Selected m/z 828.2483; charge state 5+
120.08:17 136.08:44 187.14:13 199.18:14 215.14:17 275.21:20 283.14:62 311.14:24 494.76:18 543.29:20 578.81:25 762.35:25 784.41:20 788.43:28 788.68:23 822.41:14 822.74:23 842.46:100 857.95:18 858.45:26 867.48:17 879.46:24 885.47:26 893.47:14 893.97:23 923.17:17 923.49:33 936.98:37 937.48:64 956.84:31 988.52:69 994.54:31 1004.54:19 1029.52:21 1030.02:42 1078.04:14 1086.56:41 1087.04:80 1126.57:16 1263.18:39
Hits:
#1 LLPHLNEGNPALTLEPQLDDDERKLLHSFQLLSDKK - 60%
Fragment matches: y2 (275.21) | y21++ (1263.18) | y21+++ (842.46) | y22+++ (885.47) | y23+++ (923.17) | y24+++ (956.84) | y25+++ (994.54) | b9 (988.52) | b9++ (494.76) | b10++ (543.29) | b11++ (578.81) | a2 (199.18) | immonium F (120.08) | y23+++ isotope (923.49)

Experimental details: Taxonomy: Akkermansia muciniphila ATCC BAA-835. Sample conditions: strain: MucT (ATCC BAA-835); material: cells; medium: basal medium; treatment: vehicle control; time: 21 h. Protein digestion was performed with trypsin. Instrument = Orbitrap Exploris 480; fragmentation = HCD.